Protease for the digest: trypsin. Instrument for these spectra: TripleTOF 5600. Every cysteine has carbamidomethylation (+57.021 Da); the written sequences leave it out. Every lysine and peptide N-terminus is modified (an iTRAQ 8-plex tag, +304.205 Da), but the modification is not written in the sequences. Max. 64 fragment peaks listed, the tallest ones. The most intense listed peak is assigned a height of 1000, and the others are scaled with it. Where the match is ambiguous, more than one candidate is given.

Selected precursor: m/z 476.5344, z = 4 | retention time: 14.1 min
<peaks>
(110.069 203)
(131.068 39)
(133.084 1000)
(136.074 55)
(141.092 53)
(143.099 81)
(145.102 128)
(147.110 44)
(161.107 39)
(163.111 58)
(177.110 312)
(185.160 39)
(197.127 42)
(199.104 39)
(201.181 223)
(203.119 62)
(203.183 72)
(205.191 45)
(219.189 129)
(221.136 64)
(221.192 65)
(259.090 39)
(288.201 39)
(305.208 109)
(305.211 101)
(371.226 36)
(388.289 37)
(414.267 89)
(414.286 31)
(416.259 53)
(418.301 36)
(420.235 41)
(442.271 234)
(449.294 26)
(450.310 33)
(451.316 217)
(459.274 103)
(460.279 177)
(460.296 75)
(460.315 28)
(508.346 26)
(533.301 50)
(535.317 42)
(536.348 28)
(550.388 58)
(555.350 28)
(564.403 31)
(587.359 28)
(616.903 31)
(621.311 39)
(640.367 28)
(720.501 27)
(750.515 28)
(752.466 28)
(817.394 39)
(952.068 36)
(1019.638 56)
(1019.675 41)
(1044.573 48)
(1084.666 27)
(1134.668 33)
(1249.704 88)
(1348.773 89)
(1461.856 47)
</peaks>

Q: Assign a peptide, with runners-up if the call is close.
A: HIVDDGLELRK [confident]

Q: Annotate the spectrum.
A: H immonium (110.069); whole tag (305.211); b1 (442.271); y1 (451.316); b2 (555.350); y3 (720.501); y6 (1019.638); y7 (1134.668); y8 (1249.704); y9 (1348.773); y10 (1461.856)

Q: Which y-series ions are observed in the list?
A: y1, y3, y6, y7, y8, y9 and y10.

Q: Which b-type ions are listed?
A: b1 and b2.

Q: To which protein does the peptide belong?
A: Cullin-associated NEDD8-dissociated protein 1 (Ahy_A01g000611, A0A445EL13), residues 1071 to 1081 (shared; other genes: 1).

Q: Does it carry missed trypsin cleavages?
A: Missed sites: 1, after R10.